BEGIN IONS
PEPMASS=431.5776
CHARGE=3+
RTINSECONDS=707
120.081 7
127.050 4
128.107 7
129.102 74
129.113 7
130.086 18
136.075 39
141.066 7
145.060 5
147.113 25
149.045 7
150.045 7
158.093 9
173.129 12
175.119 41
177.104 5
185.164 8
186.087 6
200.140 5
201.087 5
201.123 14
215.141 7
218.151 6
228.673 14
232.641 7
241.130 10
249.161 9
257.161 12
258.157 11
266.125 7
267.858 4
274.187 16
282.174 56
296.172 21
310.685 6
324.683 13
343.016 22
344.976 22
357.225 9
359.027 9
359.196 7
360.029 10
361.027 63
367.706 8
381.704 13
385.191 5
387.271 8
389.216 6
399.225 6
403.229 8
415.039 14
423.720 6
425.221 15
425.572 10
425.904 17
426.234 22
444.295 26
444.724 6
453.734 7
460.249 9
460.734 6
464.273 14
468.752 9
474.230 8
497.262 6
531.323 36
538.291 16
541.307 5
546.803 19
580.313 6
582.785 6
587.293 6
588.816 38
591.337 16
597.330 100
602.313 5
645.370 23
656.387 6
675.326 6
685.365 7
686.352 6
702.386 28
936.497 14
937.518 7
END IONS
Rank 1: VTRPHGNSGIVR
How sure: 0.99
PTMs: none
Chemical formula: C54H93N21O16
Theoretical neutral mass: 1291.7109 Da
Mass error: +0.0 ppm
Share of listed intensity explained: 50%
Backbone bonds with an ion: 10 of 11
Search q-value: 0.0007
Peak assignments: [(175.12, "y1"), (274.19, "y2"), (387.27, "y3"), (444.30, "y4"), (531.32, "y5"), (645.37, "y6"), (702.39, "y7"), (936.50, "y9"), (468.75, "y9++"), (546.80, "y10++"), (597.33, "y11++"), (201.12, "b2"), (357.23, "b3"), (591.34, "b5"), (296.17, "b5++"), (324.68, "b6++"), (381.70, "b7++"), (425.22, "b8++"), (453.73, "b9++"), (158.09, "y1-NH3"), (257.16, "y2-NH3"), (685.37, "y7-NH3"), (460.25, "y9-NH3++"), (538.29, "y10-NH3++"), (588.82, "y11-NH3++"), (444.72, "b9-H2O++"), (173.13, "a2"), (425.57, "parent-H2O+++"), (425.90, "parent-NH3+++"), (127.05, "internal-SG-H2O"), (145.06, "internal-SG"), (258.16, "internal-TR"), (129.11, "imm(R)"), (426.23, "parent-NH3+++ isotope")]

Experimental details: Proteolysis was carried out with trypsin. Fragmentation by HCD; spectra measured on Q Exactive HF.